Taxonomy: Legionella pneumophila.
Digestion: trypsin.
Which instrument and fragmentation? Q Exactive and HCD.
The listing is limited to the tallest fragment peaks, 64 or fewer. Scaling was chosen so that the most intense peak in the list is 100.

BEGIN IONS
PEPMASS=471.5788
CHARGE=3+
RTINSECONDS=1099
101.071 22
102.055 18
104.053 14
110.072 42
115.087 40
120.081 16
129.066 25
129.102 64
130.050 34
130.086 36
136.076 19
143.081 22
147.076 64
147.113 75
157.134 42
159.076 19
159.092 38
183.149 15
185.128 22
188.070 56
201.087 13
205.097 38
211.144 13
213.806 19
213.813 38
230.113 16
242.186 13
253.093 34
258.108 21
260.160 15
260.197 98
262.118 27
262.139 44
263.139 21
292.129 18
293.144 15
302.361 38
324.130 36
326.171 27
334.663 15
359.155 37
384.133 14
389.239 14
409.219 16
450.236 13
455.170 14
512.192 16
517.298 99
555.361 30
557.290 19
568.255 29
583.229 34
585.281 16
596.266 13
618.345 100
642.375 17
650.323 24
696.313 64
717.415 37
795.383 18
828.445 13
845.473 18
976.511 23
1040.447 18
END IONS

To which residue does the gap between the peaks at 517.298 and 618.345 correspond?
Spacing 101.047 -> threonine (T), residue mass 101.048.

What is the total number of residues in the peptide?
The peptide is 13 residues long.

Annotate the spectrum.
{"y1 +K": 147.113, "y2 +I": 260.197, "y3 +E": 389.239, "y5 +GA": 517.298, "y6 +T": 618.345, "y7 +V": 717.415, "y8 +Q": 845.473, "y9 +M": 976.511, "y10^2+ +H": 557.290, "y12^2+ +AD": 650.323, "b2 +LA": 185.128, "b5 +DHM": 568.255, "b6 +Q": 696.313, "b7 +V": 795.383, "y1-H2O": 129.102, "y1-NH3": 130.086, "y2-H2O": 242.186, "y8-NH3": 828.445, "a2": 157.134, "int. GA": 129.066, "int. TG": 159.076, "int. AE": 201.087, "int. TGA": 230.113, "int. DH": 253.093, "int. GAE": 258.108, "int. ADH": 324.130, "int. TGAE": 359.155, "int. DHM": 384.133, "int. ADHM": 455.170, "int. DHMQ": 512.192, "imm Q": 101.071, "imm E": 102.055, "imm M": 104.053, "imm H": 110.072}

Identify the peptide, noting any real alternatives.
  LADHMQVTGAEIK - confident, 99%

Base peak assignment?
m/z 618.345 corresponds to y6, i.e. the last 6 residues (TGAEIK), charge 1+.

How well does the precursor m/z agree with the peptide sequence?
The calculated m/z equals 471.5783; accordingly, the error equals +1.1 ppm.

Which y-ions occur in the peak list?
y1, y2, y3, y5, y6, y7, y8, y9, y10 and y12.

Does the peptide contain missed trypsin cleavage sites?
Missed sites: 0.